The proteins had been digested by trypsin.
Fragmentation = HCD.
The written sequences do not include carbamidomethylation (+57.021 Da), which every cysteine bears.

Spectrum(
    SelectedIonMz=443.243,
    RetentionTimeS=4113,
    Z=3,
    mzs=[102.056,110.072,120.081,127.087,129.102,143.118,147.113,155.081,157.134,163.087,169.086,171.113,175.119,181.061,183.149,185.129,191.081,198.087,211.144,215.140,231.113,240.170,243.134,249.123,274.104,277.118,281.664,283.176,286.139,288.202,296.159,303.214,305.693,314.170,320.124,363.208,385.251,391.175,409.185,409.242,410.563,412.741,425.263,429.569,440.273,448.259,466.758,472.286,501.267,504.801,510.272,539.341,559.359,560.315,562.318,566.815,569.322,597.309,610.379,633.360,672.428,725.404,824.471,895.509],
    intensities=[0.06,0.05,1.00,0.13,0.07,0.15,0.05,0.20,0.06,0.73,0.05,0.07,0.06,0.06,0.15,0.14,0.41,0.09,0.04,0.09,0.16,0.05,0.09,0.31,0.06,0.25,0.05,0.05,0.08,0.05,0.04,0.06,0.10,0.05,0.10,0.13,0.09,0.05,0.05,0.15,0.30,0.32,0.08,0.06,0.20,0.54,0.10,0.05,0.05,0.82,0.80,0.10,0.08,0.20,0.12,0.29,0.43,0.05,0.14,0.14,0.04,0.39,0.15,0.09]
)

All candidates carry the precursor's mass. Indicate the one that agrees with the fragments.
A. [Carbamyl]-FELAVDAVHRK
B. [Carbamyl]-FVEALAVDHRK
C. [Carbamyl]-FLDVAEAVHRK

Candidate A, [Carbamyl]-FELAVDAVHRK.

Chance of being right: 99%
Fragment matches: 147.113: y1; 303.214: y2; 440.273: y3; 539.341: y4; 610.379: y5; 305.693: y5++; 725.404: y6; 363.208: y6++; 824.471: y7; 412.741: y7++; 895.509: y8; 448.259: y8++; 504.801: y9++; 569.322: y10++; 191.081: b1; 320.124: b2; 129.102: y1-H2O; 560.315: y10-H2O++; 163.087: a1; 143.118: internal AV-CO; 157.134: internal LA-CO; 171.113: internal AV; 185.129: internal LA; 215.140: internal EL-CO; 243.134: internal EL; 286.139: internal AVD; 296.159: internal ELA-H2O; 314.170: internal ELA; 102.056: immonium E; 110.072: immonium H; 120.081: immonium F